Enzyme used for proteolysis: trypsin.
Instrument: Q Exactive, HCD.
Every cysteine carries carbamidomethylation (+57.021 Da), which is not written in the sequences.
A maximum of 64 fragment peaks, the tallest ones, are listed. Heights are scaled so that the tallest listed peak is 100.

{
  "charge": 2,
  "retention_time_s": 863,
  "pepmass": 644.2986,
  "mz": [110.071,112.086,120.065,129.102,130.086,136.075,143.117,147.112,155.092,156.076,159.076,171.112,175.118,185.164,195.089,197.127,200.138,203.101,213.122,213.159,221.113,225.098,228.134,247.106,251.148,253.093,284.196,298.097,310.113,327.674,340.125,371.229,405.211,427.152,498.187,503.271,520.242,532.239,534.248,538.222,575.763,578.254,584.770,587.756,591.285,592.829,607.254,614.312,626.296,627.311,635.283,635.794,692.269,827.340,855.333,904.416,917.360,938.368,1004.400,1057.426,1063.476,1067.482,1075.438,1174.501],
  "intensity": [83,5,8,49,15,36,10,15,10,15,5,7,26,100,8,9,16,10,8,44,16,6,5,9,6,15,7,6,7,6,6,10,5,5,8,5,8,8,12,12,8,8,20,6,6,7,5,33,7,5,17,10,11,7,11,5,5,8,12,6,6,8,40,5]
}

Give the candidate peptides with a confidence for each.
IVASSHDHGYTT
Chance of being right: 99%

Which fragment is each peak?
immonium H: 110.071
y1+: 120.065
immonium Y: 136.075
int(VA-CO): 143.117
int(AS): 159.076
int(VA): 171.112
a2+: 185.164
int(HG): 195.089
y2-H2O+: 203.101
b2+: 213.159
y2+: 221.113
int(SH): 225.098
int(HD): 253.093
b3+: 284.196
int(DHG): 310.113
int(SHD): 340.125
b4+: 371.229
int(SSHD): 427.152
b10++: 534.248
y10++: 538.222
b11-H2O++: 575.763
y5+: 578.254
b11++: 584.770
y11++: 587.756
b9+: 904.416
y8+: 917.360
y9+: 1004.400
y10-H2O+: 1057.426
b10+: 1067.482
y10+: 1075.438
y11+: 1174.501

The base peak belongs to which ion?
m/z 185.164 corresponds to a2+, i.e. the first 2 residues (IV), charge 1+, minus CO.

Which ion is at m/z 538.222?
m/z 538.222, ion y10++, the last 10 residues (ASSHDHGYTT), charge 2+.